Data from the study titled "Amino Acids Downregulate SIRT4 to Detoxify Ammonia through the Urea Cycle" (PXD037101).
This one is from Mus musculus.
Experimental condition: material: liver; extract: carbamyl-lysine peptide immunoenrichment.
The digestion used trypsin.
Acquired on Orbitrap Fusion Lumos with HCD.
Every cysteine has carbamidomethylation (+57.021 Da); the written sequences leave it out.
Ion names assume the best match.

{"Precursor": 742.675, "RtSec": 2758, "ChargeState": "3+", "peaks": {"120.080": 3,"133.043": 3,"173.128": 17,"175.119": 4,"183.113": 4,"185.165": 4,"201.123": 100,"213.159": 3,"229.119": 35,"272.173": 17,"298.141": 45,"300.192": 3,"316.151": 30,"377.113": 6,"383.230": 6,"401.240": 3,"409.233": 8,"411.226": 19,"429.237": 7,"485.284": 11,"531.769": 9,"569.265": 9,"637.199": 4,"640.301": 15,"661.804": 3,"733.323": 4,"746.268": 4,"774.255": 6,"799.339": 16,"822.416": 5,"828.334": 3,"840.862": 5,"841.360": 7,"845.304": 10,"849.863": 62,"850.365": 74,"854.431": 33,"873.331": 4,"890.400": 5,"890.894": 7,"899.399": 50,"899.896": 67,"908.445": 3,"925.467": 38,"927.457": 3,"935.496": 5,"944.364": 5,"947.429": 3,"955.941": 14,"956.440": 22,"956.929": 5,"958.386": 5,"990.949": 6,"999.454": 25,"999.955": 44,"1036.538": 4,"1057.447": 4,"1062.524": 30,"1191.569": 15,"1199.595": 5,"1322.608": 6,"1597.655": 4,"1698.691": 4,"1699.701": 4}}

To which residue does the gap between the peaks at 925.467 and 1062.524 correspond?
The two peaks differ by 137.057; this matches histidine (H), residue mass 137.059.

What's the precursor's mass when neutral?
2225.003 Da. Working: subtract the proton mass 1.00728 from the m/z, then multiply by 3.

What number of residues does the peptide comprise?
19 residues in total.

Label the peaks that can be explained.
y1 = 175.119, y2 = 272.173, y3 = 409.233, y4 = 569.265, y5 = 640.301, y7 = 854.431, y8 = 925.467, y9 = 1062.524, y9^2+ = 531.769, y10 = 1191.569, y11 = 1322.608, y11^2+ = 661.804, y13 = 1597.655, y13^2+ = 799.339, y14^2+ = 849.863, y15^2+ = 899.399, y16^2+ = 955.941, y17^2+ = 999.454, b2 = 229.119, b3 = 316.151, b4 = 429.237, y8-NH3 = 908.445, y12-NH3^2+ = 733.323, y14-H2O^2+ = 840.862, y14-NH3^2+ = 841.360, y15-H2O^2+ = 890.400, y15-NH3^2+ = 890.894, y16-NH3^2+ = 947.429, y17-NH3^2+ = 990.949, b3-H2O = 298.141, b4-H2O = 411.226, a2 = 201.123, a4 = 401.240, internal LV-CO = 185.165, internal LV = 213.159, internal SLV = 300.192, internal TDC = 377.113, imm. C(cam) = 133.043, y14^2+ isotope = 850.365, y15^2+ isotope = 899.896, y16^2+ isotope = 956.440, y17^2+ isotope = 999.955

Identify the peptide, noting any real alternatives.
DLSLVTDCMEHALTACHPR (confidence 99%)

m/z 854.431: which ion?
That peak, m/z 854.431, is y7: the last 7 residues (LTACHPR), charge 1+.